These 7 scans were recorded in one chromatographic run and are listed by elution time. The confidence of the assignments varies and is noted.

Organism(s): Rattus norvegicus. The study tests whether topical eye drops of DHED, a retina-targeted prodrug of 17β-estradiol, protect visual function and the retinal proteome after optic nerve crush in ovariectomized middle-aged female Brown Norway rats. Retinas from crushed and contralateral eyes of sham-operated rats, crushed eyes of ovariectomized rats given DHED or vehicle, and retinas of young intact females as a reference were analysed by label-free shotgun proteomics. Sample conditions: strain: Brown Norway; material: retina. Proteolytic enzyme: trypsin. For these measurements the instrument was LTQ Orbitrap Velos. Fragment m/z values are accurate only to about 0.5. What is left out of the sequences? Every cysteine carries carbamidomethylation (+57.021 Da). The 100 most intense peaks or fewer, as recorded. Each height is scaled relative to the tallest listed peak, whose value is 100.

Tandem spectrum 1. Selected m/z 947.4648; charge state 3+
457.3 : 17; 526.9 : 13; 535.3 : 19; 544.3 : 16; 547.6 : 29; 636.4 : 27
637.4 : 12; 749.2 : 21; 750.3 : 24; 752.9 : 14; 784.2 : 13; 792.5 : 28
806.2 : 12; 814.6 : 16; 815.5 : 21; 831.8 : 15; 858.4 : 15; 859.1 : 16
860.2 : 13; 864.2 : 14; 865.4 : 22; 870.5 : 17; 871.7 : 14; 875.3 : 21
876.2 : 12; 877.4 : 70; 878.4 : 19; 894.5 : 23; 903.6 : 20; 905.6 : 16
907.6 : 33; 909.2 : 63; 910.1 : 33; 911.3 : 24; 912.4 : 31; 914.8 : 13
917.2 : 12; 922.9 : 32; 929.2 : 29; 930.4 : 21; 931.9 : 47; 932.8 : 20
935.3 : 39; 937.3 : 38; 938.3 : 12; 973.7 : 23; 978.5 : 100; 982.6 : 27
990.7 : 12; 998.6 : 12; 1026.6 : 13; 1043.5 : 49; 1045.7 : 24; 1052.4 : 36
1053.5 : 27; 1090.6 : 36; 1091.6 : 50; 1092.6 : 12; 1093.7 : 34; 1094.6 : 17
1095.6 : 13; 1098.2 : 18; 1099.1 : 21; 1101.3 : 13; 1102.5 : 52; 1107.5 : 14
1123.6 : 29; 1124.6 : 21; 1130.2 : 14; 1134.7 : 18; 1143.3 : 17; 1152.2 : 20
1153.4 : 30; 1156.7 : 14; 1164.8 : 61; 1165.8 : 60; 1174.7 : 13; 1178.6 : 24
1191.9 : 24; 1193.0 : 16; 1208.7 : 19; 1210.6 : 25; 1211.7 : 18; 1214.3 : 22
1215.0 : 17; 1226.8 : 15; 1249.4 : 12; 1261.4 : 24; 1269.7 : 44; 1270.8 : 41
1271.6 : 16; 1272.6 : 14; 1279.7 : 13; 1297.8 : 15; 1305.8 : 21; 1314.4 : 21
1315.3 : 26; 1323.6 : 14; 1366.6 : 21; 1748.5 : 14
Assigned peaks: y4 at 544.3 | y14^2 at 784.2 | y21^2 at 1090.6 | b10 at 935.3 | b16^2 at 750.3 | b18^2 +ES at 858.4 | b22^2 at 1043.5 | y12-NH3 at 1323.6 | b5-H2O at 457.3
Matches:
  KSSDGGQSTSGLPAEPESVSSPPILHM(ox)K picked at isotope +1 0.60

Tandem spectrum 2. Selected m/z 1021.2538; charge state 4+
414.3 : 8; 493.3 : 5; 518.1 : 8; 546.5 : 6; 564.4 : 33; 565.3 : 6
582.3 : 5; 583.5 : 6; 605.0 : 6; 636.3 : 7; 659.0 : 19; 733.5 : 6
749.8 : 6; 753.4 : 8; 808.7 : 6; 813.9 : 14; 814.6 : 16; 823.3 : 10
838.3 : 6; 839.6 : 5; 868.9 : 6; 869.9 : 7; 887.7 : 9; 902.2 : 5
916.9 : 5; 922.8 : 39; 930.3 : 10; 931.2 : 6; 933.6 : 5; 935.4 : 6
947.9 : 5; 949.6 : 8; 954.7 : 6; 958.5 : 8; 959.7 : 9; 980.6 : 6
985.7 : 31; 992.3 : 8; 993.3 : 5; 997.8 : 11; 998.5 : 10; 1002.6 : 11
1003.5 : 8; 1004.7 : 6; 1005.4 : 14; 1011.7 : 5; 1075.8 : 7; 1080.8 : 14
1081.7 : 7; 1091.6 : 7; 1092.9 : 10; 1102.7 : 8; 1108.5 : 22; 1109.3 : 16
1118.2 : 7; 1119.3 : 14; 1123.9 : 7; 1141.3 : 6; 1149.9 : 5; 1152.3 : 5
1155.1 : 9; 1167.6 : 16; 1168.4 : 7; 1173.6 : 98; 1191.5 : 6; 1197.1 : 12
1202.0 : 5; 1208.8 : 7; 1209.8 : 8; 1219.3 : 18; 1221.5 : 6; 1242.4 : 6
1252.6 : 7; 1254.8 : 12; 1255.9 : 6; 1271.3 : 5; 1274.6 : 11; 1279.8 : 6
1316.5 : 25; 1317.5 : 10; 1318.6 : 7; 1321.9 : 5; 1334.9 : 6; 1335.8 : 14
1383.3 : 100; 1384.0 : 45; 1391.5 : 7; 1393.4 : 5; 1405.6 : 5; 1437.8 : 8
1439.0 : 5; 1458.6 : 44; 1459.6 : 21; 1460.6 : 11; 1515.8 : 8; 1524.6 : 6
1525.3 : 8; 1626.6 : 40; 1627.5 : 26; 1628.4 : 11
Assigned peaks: y7 at 733.5 | y10 +PLH at 1080.8 | y11 +K at 1208.8 | y18^2 at 1075.8 | y19^2 +S at 1119.3 | y21^2 +EA at 1219.3 | y22^2 +A at 1254.8 | y23^2 +C at 1334.9 | y24^2 +P at 1383.3 | y26^3 +PQ at 997.8 | y31^3 at 1173.6 | b4 at 493.3 | b5 +A at 564.4 | b9^2 at 518.1 | b10 +G at 1091.6 | b12 +PQ at 1316.5 | b12^2 at 659.0 | b15^2 +PCA at 823.3 | b16^2 or b8 at 887.7 | y24^3 or b17^2 at 922.8 | b21^2 or y32^3 at 1197.1 | b5 iso1 at 565.3 | y10 iso1 at 1081.7 | b12 iso1 at 1317.5
Matches:
  KVQHAPPEM(ox)GPQPCAEASWQFFMSDKPLHLSVSLSK picked at isotope +1 0.98
Modifications: oxidation on M9

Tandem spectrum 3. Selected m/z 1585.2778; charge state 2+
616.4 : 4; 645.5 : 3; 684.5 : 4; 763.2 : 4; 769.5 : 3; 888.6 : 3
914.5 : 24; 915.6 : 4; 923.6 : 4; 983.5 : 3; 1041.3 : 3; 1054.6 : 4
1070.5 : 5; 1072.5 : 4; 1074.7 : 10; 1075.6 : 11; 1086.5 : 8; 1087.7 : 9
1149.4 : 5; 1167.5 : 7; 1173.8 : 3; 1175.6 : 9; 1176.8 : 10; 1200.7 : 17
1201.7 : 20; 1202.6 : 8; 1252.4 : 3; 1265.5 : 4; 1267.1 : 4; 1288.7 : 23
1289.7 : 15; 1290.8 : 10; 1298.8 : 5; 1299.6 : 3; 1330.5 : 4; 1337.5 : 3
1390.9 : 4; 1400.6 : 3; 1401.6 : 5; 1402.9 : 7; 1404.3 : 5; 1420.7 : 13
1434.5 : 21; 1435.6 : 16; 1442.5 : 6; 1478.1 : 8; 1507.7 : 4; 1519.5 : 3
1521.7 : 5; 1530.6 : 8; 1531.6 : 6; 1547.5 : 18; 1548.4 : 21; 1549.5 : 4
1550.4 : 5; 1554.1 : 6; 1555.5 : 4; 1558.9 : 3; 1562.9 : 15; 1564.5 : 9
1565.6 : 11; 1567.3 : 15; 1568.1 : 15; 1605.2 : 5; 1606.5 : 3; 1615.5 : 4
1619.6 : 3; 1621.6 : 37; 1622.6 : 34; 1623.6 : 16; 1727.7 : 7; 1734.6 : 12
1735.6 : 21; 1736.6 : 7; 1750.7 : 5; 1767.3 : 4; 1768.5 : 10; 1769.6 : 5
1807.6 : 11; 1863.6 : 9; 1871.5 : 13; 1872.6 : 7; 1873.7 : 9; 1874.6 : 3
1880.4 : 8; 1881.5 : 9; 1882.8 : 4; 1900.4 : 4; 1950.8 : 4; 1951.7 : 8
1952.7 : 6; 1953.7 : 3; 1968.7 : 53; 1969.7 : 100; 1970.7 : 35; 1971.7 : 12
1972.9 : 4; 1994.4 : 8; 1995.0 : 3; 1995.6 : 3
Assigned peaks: y9 at 914.5 | y11 +TC at 1175.6 | y12 +L at 1288.7 | y13 +I at 1401.6 | y14 +Y at 1564.5 | y15 +G at 1621.6 | y16 +L at 1734.6 | y17 +H at 1871.5 | y18 +P at 1968.7 | y21^2 +MWN(deam) at 1200.7 | y24^2 +YEF at 1420.7 | b12 at 1548.4 | b14 +GY at 1768.5 | b19^2 at 1176.8 | y14-NH3 at 1547.5 | y18-H2O at 1950.8 | y18-NH3 at 1951.7 | b15-H2O at 1863.6 | y9 iso1 at 915.6 | y12 iso1 at 1289.7 | b12 iso1 at 1549.5 | y14 iso1 at 1565.6 | y15 iso1 at 1622.6 | b14 iso1 at 1769.6 | y17 iso1 at 1872.6 | y18-NH3 iso1 at 1952.7
Matches:
  SKNYEFMWN(deam)PHLGYILTCPSNLGTGLR 0.65
  SKN(deam)YEFMWNPHLGYILTCPSNLGTGLR 0.20

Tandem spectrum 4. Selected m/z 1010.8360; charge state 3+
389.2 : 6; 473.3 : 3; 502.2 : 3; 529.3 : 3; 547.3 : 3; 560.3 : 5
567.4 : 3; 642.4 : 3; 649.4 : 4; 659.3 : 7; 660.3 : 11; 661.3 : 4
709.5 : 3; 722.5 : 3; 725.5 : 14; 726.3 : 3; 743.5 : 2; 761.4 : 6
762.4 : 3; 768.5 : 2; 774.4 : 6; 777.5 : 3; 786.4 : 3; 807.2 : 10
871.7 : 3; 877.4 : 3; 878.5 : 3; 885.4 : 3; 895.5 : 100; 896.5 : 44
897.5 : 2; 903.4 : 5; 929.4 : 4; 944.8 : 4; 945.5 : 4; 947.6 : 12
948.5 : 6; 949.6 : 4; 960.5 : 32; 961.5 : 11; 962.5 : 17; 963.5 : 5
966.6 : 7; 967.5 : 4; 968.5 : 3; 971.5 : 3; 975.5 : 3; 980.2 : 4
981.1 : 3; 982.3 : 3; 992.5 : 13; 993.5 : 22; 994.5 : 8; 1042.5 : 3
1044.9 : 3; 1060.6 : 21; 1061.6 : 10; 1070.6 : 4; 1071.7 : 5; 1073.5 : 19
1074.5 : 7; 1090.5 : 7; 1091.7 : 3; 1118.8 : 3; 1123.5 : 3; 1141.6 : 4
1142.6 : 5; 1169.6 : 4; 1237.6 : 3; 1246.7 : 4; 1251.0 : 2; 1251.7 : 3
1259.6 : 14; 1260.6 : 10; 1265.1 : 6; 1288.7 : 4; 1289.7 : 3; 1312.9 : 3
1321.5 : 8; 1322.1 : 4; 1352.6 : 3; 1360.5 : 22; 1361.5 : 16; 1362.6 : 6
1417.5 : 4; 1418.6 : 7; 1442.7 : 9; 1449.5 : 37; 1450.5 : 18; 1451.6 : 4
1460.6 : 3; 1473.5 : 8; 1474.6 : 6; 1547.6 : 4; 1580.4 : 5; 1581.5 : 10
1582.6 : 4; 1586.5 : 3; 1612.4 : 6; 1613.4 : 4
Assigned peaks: y4 at 502.2 | y9 at 1090.5 | y10 +F at 1237.6 | y11 +D at 1352.6 | y12 +P at 1449.5 | y12^2 at 725.5 | y13^2 +Y at 807.2 | y15^2 +FE at 944.8 | b8 at 786.4 | b13 at 1418.6 | b14 +Y at 1581.5 | b22^2 at 1265.1 | b23^2 +I at 1321.5 | b25^2 +LE at 1442.7 | y9-NH3 at 1073.5 | y8 or b17-NH3^2 at 962.5 | y9-NH3 iso1 at 1074.5 | y9 iso1 at 1091.7 | y12 iso1 at 1450.5 | b14 iso1 at 1582.6
Matches:
  SVKVEN(deam)GAWVAFEYPDFQGQQFILEK 0.70

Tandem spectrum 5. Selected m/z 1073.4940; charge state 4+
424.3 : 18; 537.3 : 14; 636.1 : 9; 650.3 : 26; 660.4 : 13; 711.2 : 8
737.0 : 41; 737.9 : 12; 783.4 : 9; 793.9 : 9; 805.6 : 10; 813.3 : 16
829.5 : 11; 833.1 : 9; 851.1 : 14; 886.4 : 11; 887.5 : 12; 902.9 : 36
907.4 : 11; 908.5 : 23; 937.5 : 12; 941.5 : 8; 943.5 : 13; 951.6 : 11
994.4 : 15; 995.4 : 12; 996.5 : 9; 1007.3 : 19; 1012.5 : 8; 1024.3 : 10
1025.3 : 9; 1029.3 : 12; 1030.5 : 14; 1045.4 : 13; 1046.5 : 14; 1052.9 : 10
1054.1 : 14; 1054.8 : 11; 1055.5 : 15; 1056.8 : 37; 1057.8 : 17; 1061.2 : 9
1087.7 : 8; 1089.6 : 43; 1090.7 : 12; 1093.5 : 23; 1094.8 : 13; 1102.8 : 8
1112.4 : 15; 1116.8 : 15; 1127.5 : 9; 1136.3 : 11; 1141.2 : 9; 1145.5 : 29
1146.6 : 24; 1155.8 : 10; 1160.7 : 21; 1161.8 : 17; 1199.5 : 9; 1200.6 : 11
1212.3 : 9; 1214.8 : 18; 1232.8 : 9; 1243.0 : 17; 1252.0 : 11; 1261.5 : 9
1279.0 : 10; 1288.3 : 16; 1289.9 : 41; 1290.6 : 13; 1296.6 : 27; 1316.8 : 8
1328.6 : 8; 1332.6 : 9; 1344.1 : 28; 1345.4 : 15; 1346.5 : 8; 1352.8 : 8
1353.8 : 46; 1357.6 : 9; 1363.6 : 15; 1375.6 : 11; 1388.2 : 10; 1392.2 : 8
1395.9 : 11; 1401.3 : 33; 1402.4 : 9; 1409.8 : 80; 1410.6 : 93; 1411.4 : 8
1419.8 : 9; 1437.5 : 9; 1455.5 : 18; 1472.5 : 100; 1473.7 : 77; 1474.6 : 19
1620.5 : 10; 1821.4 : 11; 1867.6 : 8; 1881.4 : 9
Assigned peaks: y3 +YNK at 424.3 | y4 +L at 537.3 | y5 +I at 650.3 | y6 +Y at 813.3 | y8 +FE at 1089.6 | y9 +A at 1160.7 | y11 +SQ at 1375.6 | y12 +P at 1472.5 | y12^2 at 737.0 | y22^2 at 1279.0 | b9 at 1046.5 | b10 +V at 1145.5 | b12^2 +DC at 711.2 | b25^2 at 1409.8 | b10-H2O at 1127.5 | y8 iso1 at 1090.7 | b10 iso1 at 1146.6 | y9 iso1 at 1161.8
Matches:
  MMTLAEQQLVDCAQNFNNHGCQGGLPSQAFEYILYNK picked at isotope +1 0.55
  MMTLAEQQLVDCAQ(deam)NFNNHGCQGGLPSQAFEYILYNK 0.10
  MMTLAEQQLVDCAQN(deam)FNNHGCQGGLPSQAFEYILYNK 0.10
  MMTLAEQQ(deam)LVDCAQNFNNHGCQGGLPSQAFEYILYNK 0.05

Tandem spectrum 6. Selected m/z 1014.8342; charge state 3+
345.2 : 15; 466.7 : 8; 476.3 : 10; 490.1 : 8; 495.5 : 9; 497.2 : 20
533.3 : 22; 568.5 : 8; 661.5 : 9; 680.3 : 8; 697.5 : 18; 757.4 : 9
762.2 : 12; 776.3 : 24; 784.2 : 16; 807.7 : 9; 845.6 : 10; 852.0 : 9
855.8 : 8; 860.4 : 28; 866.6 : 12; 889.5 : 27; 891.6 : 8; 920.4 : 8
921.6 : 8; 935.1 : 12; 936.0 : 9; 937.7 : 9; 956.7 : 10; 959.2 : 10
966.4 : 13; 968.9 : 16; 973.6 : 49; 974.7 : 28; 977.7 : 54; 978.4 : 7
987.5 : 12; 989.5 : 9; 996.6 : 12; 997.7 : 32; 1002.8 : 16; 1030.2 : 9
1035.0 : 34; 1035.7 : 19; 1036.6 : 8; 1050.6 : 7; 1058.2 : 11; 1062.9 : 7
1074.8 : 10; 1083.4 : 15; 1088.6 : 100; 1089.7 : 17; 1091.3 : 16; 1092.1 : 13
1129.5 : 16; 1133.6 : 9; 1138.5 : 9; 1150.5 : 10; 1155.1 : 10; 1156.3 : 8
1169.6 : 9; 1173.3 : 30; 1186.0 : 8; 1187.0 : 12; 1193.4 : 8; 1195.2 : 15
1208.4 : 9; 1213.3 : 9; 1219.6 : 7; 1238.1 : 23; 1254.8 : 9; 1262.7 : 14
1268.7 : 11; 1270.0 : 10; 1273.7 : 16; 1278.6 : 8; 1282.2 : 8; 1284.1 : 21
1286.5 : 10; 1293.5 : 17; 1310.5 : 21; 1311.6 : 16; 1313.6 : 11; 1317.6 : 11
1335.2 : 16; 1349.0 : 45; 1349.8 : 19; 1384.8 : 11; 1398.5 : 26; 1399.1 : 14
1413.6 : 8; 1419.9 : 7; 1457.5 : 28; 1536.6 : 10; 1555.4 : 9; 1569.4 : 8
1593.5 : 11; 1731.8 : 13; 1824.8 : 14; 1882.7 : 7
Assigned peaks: y3 +VAR at 345.2 | y4 +M at 476.3 | y5 +G at 533.3 | y6 +Q at 661.5 | y7 +D at 776.3 | y8 +L at 889.5 | y10 +NF at 1150.5 | y11 +C at 1310.5 | y12 +F at 1457.5 | y17^2 at 977.7 | y18^2 +D at 1035.0 | y20^2 +YL at 1173.3 | b5 at 497.2 | b6 +A at 568.5 | b7 +E at 697.5 | b8 +Y at 860.4 | b9 +L at 973.6 | b10 +D at 1088.6 | b12 +PQ at 1313.6 | b16 at 1731.8 | b16^2 at 866.6 | b24^2 at 1349.0 | b25^2 +V at 1399.1 | y11-NH3 at 1293.5 | b7-NH3 at 680.3 | b20^2 or y10-NH3 at 1133.6 | b9 iso1 at 974.7 | b10 iso1 at 1089.7 | y11 iso1 at 1311.6
Matches:
  AQAILAEYLDPQGTLFCNFLDQGMVAR picked at isotope +1 0.99
Modifications: only the fixed ones

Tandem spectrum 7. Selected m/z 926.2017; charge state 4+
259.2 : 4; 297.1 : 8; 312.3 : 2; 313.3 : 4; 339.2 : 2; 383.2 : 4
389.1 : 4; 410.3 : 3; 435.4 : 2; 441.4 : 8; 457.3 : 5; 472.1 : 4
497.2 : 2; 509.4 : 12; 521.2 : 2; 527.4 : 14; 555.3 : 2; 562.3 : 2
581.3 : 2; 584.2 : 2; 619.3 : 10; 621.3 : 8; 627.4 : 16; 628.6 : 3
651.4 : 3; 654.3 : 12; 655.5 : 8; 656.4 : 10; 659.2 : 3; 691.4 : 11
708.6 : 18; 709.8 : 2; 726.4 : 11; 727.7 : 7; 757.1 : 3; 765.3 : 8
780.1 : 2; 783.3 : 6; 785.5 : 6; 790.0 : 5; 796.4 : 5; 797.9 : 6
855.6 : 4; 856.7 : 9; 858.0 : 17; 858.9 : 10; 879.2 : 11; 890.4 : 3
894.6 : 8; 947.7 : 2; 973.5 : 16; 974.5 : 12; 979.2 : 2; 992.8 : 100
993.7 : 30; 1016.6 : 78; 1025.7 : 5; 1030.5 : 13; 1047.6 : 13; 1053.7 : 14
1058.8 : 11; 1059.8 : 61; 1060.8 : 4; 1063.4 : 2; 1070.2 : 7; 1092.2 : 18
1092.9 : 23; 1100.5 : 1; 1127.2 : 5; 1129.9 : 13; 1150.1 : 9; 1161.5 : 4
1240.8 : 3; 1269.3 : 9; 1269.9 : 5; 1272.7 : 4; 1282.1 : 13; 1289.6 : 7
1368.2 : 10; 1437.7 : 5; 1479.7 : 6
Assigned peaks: y3 +YPR at 435.4 | y5 +GE at 621.3 | y8 +FEK at 1025.7 | y17^2 at 1030.5 | y20^2 +YEQ at 1240.8 | y21^2 +G at 1269.3 | y25^3 at 992.8 | y26^3 +A at 1016.6 | y28^3 +VQ at 1092.2 | b6 at 527.4 | b8 +QA at 726.4 | b9 +G at 783.3 | b20^2 at 1058.8 | b24^2 at 1289.6 | y19-H2O^2 at 1150.1 | b4-H2O at 297.1 | b5-H2O at 410.3 | b6-H2O at 509.4
Matches:
  AGSVLVQAGPWVGYEQANCKGEQ(deam)FVFEKGEYPR 0.60
  AGSVLVQAGPWVGYEQANCKGEQFVFEKGEYPR picked at isotope +1 0.10
  AGSVLVQAGPWVGYEQAN(deam)CKGEQFVFEKGEYPR 0.10